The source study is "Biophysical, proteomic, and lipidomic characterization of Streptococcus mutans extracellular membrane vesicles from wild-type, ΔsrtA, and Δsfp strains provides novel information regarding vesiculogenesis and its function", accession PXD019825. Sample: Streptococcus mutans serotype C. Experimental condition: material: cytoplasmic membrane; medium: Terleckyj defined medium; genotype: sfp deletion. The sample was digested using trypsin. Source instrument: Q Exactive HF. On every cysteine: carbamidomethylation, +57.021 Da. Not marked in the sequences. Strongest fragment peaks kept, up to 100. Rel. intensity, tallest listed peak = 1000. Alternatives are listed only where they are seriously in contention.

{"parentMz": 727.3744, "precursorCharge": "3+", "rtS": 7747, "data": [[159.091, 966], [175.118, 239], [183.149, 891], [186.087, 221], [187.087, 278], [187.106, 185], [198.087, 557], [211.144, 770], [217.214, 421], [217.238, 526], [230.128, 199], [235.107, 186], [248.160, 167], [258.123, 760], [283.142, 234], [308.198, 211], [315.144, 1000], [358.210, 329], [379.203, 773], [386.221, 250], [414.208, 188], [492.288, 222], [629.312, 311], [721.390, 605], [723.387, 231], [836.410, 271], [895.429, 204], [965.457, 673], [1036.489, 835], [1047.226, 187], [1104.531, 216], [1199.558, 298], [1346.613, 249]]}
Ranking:
  AWGVPLPIFYAEDGTAIMTK [99%]
Modified residues: none
Calculated mass: 2179.1024 Da
Mass error: -0.5 ppm
Bond coverage: 12 of 19
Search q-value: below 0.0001
From protein: Isoleucine--tRNA ligase (ileS, Q8DVD3)
Protein positions: 458-477
Species: Streptococcus mutans
Precursor neutral mass: 2179.101 Da
Order not shown by the fragments: A1-W2, P5-P7, D13-A16, T19-K20
Annotation: 159.091 imm W, 183.149 int. PL-CO, 211.144 int. PL, 230.128 a2, 235.107 int. YA, 248.160 y2, 258.123 b2, 315.144 b3, 358.210 int. PIF, 379.203 y3, 414.208 b4, 492.288 y4, 721.390 b7, 836.410 y8, 965.457 y9, 1036.489 y10, 1199.558 y11, 1346.613 y12